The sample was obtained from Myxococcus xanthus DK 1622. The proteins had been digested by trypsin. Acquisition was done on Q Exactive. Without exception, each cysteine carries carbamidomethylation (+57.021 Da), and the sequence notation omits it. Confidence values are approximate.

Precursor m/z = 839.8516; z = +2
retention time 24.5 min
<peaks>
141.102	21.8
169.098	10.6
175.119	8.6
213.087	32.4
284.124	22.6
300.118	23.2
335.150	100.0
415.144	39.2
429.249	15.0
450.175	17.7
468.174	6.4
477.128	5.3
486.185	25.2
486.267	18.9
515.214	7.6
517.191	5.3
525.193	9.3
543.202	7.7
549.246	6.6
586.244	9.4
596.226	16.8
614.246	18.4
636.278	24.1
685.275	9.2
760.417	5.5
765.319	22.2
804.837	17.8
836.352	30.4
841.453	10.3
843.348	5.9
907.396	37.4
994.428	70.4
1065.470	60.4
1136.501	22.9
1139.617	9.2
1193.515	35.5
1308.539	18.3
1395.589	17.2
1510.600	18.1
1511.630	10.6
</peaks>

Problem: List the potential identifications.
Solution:
  APDSDGAASAAESVDCR - 0.99

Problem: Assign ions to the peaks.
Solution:
141.102: a2
169.098: b2
175.119: y1
213.087: int PD
284.124: b3
300.118: int PDS
335.150: y2
415.144: int PDSD
450.175: y3
468.174: b5-H2O
486.185: b5
525.193: b6-H2O
543.202: b6
549.246: y4
586.244: a7
596.226: b7-H2O
614.246: b7
636.278: y5
685.275: b8
765.319: y6
836.352: y7
843.348: b10
907.396: y8
994.428: y9
1065.470: y10
1136.501: y11
1193.515: y12
1308.539: y13
1395.589: y14
1510.600: y15